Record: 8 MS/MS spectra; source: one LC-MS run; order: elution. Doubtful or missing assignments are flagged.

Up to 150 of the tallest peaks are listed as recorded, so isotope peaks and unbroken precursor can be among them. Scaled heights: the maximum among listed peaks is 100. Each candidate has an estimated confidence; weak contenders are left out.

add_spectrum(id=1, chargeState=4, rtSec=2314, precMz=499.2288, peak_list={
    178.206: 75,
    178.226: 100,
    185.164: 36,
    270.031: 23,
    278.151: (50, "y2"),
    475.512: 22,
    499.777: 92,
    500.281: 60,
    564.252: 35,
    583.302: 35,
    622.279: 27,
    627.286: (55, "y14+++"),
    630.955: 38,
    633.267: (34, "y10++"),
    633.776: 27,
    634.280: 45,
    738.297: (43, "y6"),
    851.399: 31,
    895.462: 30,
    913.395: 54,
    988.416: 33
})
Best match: NK[+114.0429]DEKYNHIDESEMK (confidence 0.55); NKDEK[+114.0429]YNHIDESEMK (confidence 0.35)
The site of the modification is ambiguous.
Precursor neutral mass: 1992.886 Da

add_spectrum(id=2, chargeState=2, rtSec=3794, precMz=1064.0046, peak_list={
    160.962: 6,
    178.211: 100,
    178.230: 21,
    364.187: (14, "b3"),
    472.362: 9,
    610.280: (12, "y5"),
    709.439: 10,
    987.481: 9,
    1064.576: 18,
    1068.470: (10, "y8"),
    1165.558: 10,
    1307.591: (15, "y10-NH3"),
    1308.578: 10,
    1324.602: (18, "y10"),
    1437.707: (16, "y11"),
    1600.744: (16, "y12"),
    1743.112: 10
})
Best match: SLYYYIQQDTK[+114.0429]GDYQK (confidence 0.90)
Modified residues: a diglycine remnant of ubiquitin on K11; Chemical formula: C96H139N23O32; Calculated monoisotopic mass: 2125.9956 Da; Precursor neutral mass: 2125.995 Da

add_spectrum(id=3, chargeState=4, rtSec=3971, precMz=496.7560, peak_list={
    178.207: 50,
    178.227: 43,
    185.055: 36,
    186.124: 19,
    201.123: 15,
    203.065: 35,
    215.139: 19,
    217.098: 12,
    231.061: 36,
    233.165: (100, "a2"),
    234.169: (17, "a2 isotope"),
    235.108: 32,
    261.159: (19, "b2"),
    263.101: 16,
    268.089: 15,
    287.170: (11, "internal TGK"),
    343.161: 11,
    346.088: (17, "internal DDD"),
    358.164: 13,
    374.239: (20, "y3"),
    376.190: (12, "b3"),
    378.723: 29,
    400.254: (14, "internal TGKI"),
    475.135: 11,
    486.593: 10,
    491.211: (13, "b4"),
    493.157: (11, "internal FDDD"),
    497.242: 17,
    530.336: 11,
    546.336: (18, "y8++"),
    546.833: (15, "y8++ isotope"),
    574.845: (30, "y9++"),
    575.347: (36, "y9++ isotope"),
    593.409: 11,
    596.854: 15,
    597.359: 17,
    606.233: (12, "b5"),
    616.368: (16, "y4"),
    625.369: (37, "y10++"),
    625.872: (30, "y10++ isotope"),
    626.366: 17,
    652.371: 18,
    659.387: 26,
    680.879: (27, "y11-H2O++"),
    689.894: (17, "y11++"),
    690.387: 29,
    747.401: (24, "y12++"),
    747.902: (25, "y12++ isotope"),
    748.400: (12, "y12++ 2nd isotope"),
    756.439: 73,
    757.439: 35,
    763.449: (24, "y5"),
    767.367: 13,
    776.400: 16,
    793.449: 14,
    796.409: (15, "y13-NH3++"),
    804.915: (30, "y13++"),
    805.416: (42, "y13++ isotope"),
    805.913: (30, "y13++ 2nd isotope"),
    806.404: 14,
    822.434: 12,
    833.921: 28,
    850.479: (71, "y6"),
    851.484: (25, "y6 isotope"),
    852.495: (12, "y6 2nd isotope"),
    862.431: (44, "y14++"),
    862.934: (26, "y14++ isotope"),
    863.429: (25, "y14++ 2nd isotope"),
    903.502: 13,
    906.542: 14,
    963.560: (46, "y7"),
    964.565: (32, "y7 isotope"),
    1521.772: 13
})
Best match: LFDDDETGKISFK[+114.0429]NLK (confidence 0.99)
Modified residues: a diglycine remnant of ubiquitin on K13; Chemical formula: C88H138N22O30; Calculated monoisotopic mass: 1982.9949 Da; Precursor neutral mass: 1982.995 Da

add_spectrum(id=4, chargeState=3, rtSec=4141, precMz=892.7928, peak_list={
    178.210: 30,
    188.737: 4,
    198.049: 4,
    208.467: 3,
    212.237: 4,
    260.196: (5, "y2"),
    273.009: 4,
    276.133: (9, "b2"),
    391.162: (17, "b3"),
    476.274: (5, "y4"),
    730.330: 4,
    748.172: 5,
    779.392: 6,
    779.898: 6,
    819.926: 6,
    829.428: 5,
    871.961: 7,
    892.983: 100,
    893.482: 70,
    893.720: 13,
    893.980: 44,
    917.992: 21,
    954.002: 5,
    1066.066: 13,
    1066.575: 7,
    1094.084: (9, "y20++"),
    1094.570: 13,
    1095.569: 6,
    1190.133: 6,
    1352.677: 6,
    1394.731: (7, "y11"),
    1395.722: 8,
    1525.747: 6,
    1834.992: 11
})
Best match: FQDVGPQAPVGSVYQK[+114.0429]TNAVSEIK (confidence 0.90)
Modified residues: a diglycine remnant of ubiquitin on K16; Chemical formula: C118H186N32O39; Calculated monoisotopic mass: 2675.3555 Da; Precursor neutral mass: 2675.357 Da

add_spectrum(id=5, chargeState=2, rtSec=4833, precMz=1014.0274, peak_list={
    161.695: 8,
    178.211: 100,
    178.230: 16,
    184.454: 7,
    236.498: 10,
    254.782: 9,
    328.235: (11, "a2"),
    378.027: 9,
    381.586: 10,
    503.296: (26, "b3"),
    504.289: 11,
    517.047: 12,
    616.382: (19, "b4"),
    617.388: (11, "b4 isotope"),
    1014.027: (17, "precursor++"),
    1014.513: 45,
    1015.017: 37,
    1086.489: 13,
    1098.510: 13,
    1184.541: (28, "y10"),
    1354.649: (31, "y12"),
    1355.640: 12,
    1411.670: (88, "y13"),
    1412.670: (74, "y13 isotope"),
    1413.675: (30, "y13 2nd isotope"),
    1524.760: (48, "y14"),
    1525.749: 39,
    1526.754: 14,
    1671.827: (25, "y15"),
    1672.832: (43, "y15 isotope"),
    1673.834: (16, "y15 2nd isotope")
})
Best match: K[+114.0429]LFIGGLSFETTDESLR (confidence 0.90)
Modified residues: a diglycine remnant of ubiquitin on K1; Chemical formula: C90H143N23O30; Calculated monoisotopic mass: 2026.0371 Da; Precursor neutral mass: 2026.040 Da

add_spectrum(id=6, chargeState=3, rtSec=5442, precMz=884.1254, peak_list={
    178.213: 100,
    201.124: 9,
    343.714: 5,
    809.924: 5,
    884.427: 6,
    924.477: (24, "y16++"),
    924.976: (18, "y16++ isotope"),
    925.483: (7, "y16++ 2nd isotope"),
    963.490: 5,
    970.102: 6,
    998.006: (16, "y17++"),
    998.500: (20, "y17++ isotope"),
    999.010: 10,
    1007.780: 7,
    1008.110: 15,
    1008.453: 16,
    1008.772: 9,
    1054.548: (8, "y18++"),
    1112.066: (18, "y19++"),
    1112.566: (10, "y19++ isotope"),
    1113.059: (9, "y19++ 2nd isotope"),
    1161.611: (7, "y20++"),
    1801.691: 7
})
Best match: GITGVDLFGTTDAVVK[+114.0429]HVLEGHDR (confidence 0.60)
Precursor neutral mass: 2649.354 Da

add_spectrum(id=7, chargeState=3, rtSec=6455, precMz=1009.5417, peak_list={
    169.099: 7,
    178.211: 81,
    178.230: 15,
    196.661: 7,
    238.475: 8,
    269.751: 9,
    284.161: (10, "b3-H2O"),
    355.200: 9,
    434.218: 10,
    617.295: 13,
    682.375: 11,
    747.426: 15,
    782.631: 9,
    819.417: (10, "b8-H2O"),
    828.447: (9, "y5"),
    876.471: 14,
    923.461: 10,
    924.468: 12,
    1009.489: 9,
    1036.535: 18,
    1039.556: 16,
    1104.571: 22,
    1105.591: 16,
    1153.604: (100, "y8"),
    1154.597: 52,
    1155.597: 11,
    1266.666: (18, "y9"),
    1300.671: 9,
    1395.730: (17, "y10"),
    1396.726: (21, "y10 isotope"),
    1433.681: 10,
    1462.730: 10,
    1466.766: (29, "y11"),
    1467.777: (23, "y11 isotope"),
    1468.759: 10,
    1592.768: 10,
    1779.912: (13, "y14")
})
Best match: ISTYSTIAIPSIEAIAELPLDYK[+114.0429]FTR (confidence 0.60)
Precursor neutral mass: 3025.603 Da

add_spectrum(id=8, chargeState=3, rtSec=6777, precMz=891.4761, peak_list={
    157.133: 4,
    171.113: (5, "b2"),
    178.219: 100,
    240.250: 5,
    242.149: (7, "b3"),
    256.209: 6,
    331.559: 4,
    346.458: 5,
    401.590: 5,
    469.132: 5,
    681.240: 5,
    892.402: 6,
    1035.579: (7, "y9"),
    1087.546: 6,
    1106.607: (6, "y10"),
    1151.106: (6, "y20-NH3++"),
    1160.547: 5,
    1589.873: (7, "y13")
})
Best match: VAAIEALNDGELQK[+114.0429]AIDLFTDAIK (confidence 0.60)
Precursor neutral mass: 2671.406 Da

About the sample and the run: The analysed material came from Homo sapiens. The sample: strain: HEK293T; material: cells; genotype: mysterin RING finger mutant (H4014N) overexpression; extract: K-ε-GG ubiquitin remnant peptide enrichment. The digesting enzyme was trypsin. Measured on Orbitrap Fusion Lumos (HCD).